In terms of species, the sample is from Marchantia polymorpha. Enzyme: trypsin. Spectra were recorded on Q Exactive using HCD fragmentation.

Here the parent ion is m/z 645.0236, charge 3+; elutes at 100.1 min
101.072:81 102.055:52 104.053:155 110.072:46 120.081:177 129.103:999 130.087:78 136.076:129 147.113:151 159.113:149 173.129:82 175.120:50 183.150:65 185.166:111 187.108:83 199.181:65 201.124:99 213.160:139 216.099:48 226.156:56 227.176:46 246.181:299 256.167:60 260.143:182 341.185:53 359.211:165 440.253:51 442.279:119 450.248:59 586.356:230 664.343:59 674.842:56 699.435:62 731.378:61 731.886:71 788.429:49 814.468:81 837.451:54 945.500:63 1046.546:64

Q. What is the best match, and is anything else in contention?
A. MKVILSSQTMDIPKDVK
Estimated confidence: high
Other candidates: -

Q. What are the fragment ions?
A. imm Q (101.072) | imm M (104.053) | y1-H2O (129.103) | y1-NH3 (130.087) | y1 (147.113) | y2 (246.181) | b2 (260.143) | internal PKD (341.185) | b3 (359.211) | internal PKDV (440.253) | y5 (586.356) | y12++ (674.842) | y6 (699.435) | y13++ (731.378) | y13++ iso1 (731.886) | y7 (814.468) | y15++ (837.451) | y8 (945.500) | y9 (1046.546)

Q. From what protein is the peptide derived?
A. Large ribosomal subunit protein uL6 alpha-beta domain-containing protein (AXG93_1913s1940, A0A176WLA8), residues 1 to 17.

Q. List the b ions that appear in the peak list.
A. b2 and b3.

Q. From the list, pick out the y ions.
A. y1, y2, y5, y6, y7, y8, y9, y12, y13 and y15.

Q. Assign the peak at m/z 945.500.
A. For m/z 945.500, the assignment is y8: the last 8 residues (MDIPKDVK), charge 1+.